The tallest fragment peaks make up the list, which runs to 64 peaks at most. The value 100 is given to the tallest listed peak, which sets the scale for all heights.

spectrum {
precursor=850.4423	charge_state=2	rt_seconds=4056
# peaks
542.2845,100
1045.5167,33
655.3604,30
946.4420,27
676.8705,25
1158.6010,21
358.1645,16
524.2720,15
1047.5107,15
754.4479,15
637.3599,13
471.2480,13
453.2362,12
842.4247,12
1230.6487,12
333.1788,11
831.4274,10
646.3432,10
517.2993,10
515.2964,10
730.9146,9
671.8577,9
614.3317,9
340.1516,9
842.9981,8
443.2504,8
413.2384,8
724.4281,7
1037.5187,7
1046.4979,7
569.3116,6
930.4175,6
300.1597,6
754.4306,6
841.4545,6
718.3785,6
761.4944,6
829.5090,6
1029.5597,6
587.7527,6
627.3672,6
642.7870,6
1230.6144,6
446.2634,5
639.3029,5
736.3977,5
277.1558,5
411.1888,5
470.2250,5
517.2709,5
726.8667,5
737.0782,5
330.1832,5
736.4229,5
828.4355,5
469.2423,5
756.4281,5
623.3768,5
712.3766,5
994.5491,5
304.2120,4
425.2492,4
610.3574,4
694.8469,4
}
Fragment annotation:
ion	m/z
y(10)	1045.5167
y(14)++	736.3977
b(3)	300.1597
b(4)	413.2384
b(5)	542.2845
b(6)	655.3604
b(7)	756.4281
b(11)	1158.6010
b(5)-H2O	524.2720
b(6)-H2O	637.3599
prec-H2O++	841.4545
int(EITV)	443.2504
Plausible peptides:
  DIALEITVTN[+0.9840]SPSNPK (50%)
  DIALEITVTNSPSN[+0.9840]PK (15%)
  another sequence or form (35%)
The site of the modification is ambiguous.
Precursor neutral mass: 1698.870 Da

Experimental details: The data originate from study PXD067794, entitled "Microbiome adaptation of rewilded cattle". The analysed material came from Bos taurus. Sample conditions: material: feces; setting: rewilded free-ranging herd, forest and coastal foraging; extract: microbial cell protein, in-gel tryptic digest. The digestion used trypsin. The mass spectrometer was timsTOF Pro.